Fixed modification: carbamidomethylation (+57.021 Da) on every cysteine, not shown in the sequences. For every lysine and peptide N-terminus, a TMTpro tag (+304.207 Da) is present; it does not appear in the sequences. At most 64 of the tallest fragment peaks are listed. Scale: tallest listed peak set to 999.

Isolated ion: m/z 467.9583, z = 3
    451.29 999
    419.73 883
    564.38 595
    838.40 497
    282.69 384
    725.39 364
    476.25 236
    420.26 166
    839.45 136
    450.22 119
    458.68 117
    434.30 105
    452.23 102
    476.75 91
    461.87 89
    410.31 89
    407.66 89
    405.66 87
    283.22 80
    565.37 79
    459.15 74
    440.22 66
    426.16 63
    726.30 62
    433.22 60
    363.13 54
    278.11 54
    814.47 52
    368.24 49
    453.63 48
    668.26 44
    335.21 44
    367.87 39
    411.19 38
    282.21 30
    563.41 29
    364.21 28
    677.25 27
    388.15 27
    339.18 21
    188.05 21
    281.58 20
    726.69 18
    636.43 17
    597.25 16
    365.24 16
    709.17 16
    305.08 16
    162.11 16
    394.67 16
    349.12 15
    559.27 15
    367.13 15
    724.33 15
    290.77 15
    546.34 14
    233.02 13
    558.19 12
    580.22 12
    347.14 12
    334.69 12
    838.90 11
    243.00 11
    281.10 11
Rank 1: EYAGIIK
Est. probability: 0.99
Modifications: only the fixed ones | Calculated monoisotopic mass: 1400.8524 Da | Matched intensity: 70% | Cleavages seen: 4 of 6 | Protein match: Exopolyphosphatase (KY5_3290c, A0A291Q9R7)
Peak assignments:
    451.29 999 <y1>
    419.73 883 <b5 2+>
    564.38 595 <y2>
    838.40 497 <b5>
    282.69 384 <y2 2+>
    725.39 364 <b4>
    476.25 236 <b6 2+>
    420.26 166 <?>
    839.45 136 <?>
    450.22 119 <?>
    458.68 117 <?>
    434.30 105 <b1 or y1-NH3>
    452.23 102 <y1 isotope>
    476.75 91 <?>
    461.87 89 <p-H2O 3+>
    410.31 89 <?>
    407.66 89 <?>
    405.66 87 <?>
    283.22 80 <?>
    565.37 79 <y2 isotope>
    459.15 74 <?>
    440.22 66 <?>
    426.16 63 <?>
    726.30 62 <b4 isotope>
    433.22 60 <y1-H2O>
    363.13 54 <b4 2+>
    278.11 54 <?>
    814.47 52 <?>
    368.24 49 <y4 2+>
    453.63 48 <?>
    668.26 44 <b3>
    335.21 44 <?>
    367.87 39 <?>
    411.19 38 <?>
    282.21 30 <?>
    563.41 29 <?>
    364.21 28 <?>
    677.25 27 <?>
    388.15 27 <?>
    339.18 21 <?>
    188.05 21 <?>
    281.58 20 <?>
    726.69 18 <?>
    636.43 17 <?>
    597.25 16 <?>
    365.24 16 <?>
    709.17 16 <?>
    305.08 16 <?>
    162.11 16 <?>
    394.67 16 <?>
    349.12 15 <?>
    559.27 15 <?>
    367.13 15 <?>
    724.33 15 <?>
    290.77 15 <?>
    546.34 14 <?>
    233.02 13 <?>
    558.19 12 <?>
    580.22 12 <?>
    347.14 12 <?>
    334.69 12 <?>
    838.90 11 <?>
    243.00 11 <?>
    281.10 11 <?>

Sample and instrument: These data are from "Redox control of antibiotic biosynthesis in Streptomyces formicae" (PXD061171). Species of origin: Streptomyces formicae. Conditions of this sample: material: whole-cell biomass; medium: SFM agar; time: 5 days growth. Digestion: trypsin. Run on Orbitrap Eclipse, fragmented with CID. Fragments were measured at unit resolution, so match them within 0.5 m/z.